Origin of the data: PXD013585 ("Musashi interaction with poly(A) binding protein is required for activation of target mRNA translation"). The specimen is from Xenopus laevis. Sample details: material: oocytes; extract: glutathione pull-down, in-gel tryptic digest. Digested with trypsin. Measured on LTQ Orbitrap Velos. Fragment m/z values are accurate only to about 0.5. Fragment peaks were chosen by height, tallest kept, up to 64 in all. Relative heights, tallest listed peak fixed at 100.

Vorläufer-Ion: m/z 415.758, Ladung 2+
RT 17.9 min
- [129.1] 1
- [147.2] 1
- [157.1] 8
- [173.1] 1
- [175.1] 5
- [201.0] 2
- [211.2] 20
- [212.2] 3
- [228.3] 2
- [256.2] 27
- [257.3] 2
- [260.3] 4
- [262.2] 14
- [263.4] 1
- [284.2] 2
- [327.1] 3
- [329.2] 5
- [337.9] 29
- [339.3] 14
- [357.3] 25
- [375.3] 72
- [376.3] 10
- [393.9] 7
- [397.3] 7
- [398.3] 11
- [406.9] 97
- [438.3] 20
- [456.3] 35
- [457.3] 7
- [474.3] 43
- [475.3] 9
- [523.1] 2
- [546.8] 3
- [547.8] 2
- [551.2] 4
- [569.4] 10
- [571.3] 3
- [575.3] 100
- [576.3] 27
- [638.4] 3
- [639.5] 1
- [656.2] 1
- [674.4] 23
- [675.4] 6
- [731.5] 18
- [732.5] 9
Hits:
1. VGVTVLSR | weak, 50%
2. VGVTVISR | weak, 50%
Assignments, assuming the first: a2 (129.1); y1 (175.1); b3 (256.2); y2 (262.2); y6(2+) (337.9); b4-H2O (339.3); b4 or y3-H2O (357.3); y3 (375.3); y3 isotope (376.3); prec-H2O(2+) (406.9); b5-H2O (438.3); b5 (456.3); y4 (474.3); y4 isotope (475.3); b6 (569.4); y5 (575.3); y5 isotope (576.3); b7-H2O (638.4); b7-H2O isotope (639.5); y6 (674.4); y6 isotope (675.4); y7 (731.5); y7 isotope (732.5)